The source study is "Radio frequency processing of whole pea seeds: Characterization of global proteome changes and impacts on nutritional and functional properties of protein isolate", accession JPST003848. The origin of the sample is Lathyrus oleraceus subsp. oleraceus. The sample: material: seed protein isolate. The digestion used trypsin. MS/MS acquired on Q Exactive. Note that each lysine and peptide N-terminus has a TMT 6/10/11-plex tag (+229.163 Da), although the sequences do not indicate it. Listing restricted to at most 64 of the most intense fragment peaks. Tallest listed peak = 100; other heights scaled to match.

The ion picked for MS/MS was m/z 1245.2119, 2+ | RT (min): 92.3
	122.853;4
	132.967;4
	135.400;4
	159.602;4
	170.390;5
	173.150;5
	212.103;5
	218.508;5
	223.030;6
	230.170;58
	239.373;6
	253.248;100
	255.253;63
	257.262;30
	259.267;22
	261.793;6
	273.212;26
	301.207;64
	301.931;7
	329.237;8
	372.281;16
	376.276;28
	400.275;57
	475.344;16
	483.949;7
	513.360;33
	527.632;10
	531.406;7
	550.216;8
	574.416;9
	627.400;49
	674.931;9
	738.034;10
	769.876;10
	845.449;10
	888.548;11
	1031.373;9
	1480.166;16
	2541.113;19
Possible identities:
- AVLNPMAAMFGGIVGQEVVK 90%
Molecular formula: C107[13C]8H191N25[15N]2O29S2; Calculated mass: 2488.3952 Da; Measured neutral mass: 2488.409 Da; Order not shown by the fragments: P5-E17
Peaks accounted for:
* 376.276 = y1
* 475.344 = y2
* 574.416 = y3
* 301.207 = b1
* 400.275 = b2
* 513.360 = b3
* 627.400 = b4
* 273.212 = a1
* 372.281 = a2
* 212.103 = int NP
* 230.170 = cleaved tag